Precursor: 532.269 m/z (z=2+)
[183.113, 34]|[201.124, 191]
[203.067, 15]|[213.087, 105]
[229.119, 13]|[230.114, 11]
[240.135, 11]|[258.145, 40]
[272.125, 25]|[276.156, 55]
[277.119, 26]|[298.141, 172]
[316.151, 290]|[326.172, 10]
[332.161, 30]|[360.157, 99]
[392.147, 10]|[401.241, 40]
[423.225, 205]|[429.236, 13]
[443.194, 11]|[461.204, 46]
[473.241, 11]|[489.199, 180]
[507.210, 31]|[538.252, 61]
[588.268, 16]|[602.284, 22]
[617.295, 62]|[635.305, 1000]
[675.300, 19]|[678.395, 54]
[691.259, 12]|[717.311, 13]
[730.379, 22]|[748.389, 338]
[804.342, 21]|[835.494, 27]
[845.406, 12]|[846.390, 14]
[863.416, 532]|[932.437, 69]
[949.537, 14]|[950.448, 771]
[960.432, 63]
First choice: LSDLPDFEK [near certain, 99%]
Molecular formula: C48H74N10O17
Share of listed intensity explained: 91%
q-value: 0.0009
Source protein: Large ribosomal subunit protein uL10 (RPP0, P05317)
Position in protein: 67-75
Observed mass: 1062.523 Da
Order not shown by the fragments: E8-K9
Peak identities: 276.16 is y2, 423.23 is y3, 538.25 is y4, 635.31 is y5, 748.39 is y6, 863.42 is y7, 950.45 is y8, 201.12 is b2, 316.15 is b3, 429.24 is b4, 258.15 is y2-H2O, 617.30 is y5-H2O, 730.38 is y6-H2O, 845.41 is y7-H2O, 846.39 is y7-NH3, 932.44 is y8-H2O, 183.11 is b2-H2O, 298.14 is b3-H2O, 401.24 is a4, 203.07 is SD internal, 213.09 is PD internal, 229.12 is DL internal, 277.12 is FE internal, 326.17 is DLP internal, 360.16 is PDF internal, 392.15 is DFE internal, 473.24 is LPDF internal, 489.20 is PDFE internal

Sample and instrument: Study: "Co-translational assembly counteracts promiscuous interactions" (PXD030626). Organism of origin: Saccharomyces cerevisiae. Sample conditions: material: affinity pull-down eluate. For digestion, trypsin was used. Which instrument? Orbitrap Fusion Lumos. Charge deconvolution was applied to those fragments whose charge was readable.